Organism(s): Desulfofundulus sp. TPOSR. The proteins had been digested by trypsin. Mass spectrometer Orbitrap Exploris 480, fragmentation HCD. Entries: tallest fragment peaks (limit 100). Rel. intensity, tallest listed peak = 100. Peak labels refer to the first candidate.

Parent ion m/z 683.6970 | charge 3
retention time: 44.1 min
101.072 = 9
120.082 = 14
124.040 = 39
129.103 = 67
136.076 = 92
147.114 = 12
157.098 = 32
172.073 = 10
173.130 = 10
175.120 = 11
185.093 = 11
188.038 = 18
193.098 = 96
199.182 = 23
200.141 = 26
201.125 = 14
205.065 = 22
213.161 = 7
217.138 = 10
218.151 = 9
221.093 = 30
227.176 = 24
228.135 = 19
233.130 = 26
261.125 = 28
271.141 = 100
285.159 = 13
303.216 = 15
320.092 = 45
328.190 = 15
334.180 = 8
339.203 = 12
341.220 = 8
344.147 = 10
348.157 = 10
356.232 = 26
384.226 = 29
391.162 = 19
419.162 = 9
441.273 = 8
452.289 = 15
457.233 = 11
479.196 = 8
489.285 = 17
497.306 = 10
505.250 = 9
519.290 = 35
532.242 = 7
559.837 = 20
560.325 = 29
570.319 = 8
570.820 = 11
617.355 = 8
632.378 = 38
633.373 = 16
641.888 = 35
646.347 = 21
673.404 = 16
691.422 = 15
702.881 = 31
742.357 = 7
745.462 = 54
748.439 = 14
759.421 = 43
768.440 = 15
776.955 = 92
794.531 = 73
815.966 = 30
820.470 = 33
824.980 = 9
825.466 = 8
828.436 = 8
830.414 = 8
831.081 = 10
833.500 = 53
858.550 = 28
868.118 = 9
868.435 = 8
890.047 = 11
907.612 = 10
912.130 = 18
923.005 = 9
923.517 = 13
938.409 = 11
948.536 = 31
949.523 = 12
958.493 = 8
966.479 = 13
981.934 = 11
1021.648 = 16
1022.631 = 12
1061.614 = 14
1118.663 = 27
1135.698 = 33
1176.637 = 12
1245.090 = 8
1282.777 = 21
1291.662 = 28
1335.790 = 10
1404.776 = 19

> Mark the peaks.
Q immonium 101.072 | F immonium 120.082 | y1 175.120 | b2 205.065 | b3 320.092 | int DVL 328.190 | int IDD 344.147 | b4 419.162 | int DVLL 441.273 | int LIDD 457.233 | y4 489.285 | b5 532.242 | y5 560.325 | y11^2 646.347 | y6 673.404 | y12^2 702.881 | y13^2 759.421 | y14^2 815.966 | y7 820.470 | y16^2 923.005 | y8 948.536 | y9 1061.614 | y10 1176.637 | y11 1291.662 | y12 1404.776

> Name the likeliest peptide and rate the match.
GM[+15.9949]DVLLIDDIQFLAGKER (99%)

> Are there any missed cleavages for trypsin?
Number missed: 1, directly after K16.

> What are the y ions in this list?
y1, y4, y5, y6, y7, y8, y9, y10, y11, y12, y13, y14 and y16.

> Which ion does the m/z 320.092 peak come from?
Assignment for m/z 320.092: b3, i.e. the first 3 residues (GMD), charge 1+.

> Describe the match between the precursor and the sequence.
Theoretical m/z 683.6944; mass error +3.9 ppm.